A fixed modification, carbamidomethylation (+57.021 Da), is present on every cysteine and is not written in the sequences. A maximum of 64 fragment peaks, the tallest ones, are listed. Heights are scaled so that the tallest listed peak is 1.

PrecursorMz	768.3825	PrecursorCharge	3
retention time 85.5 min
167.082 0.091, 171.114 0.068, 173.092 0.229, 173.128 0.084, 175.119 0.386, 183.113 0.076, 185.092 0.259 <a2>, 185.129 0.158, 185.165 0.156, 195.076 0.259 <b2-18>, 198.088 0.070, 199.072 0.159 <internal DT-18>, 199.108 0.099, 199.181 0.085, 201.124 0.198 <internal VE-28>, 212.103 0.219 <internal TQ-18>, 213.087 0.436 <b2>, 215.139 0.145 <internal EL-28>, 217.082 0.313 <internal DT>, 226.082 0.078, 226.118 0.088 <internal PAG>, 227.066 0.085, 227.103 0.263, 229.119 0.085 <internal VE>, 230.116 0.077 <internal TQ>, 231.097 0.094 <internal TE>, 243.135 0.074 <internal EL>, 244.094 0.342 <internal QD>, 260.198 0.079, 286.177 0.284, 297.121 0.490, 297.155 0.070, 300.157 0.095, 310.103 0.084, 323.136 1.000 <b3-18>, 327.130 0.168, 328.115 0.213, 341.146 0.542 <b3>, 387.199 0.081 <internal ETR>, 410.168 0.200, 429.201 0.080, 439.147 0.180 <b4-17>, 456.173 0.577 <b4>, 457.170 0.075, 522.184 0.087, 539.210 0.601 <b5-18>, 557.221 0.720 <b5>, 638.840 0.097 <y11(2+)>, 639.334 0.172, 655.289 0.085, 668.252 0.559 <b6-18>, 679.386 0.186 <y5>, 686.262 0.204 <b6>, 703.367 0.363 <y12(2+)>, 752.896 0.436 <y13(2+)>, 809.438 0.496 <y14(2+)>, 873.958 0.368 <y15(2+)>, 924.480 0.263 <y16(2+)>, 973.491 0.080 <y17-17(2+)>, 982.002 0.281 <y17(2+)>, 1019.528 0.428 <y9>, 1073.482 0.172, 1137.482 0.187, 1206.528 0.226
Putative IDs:
1. [-17.0265]-QTQDTELVETRPAGDRTFQK | 99%
Mods: cyclisation to pyroglutamate on the N-terminus
Mass error: +2.9 ppm
Explained intensity: 69%

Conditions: The sample was taken from Homo sapiens. Conditions of this sample: material: cell line; strain: CAOV3. Fragmentation method: HCD.